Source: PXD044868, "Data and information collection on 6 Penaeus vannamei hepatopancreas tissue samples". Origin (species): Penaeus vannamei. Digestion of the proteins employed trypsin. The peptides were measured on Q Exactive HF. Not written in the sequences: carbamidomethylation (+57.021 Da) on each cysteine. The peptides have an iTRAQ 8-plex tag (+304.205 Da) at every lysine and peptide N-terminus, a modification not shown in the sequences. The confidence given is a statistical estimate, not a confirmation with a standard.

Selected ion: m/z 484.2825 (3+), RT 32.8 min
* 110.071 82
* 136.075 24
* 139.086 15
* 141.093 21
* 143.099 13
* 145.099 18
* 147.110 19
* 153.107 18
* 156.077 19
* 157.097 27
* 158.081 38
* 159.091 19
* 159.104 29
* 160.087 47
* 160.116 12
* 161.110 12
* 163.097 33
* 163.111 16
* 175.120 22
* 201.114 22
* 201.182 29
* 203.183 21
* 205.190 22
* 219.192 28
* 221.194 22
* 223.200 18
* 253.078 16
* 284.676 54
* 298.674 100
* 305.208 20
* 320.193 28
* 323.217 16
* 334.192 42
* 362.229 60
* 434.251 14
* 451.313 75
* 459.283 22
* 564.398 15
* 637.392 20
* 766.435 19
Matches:
  GPHAFWK (confidence 99%)
Modifications: only the fixed ones | Elemental formula: C56[13C]14H103N17[15N]2O14 | Theoretical neutral mass: 1449.8342 Da | Precursor error: -5.9 ppm | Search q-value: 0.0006 | Source protein: Putative arylsulfatase D-like (C7M84_016689, A0A423SM42) | Protein positions: 175-181 | Species: Penaeus vannamei | Neutral mass: 1449.826 Da | Stretches of unproven order: none
Ions assigned:
298.674 b3^2
110.071 imm. H
451.313 y1
362.229 b1
334.192 b4^2
459.283 b2
305.208 tag ion
637.392 y2
159.091 imm. W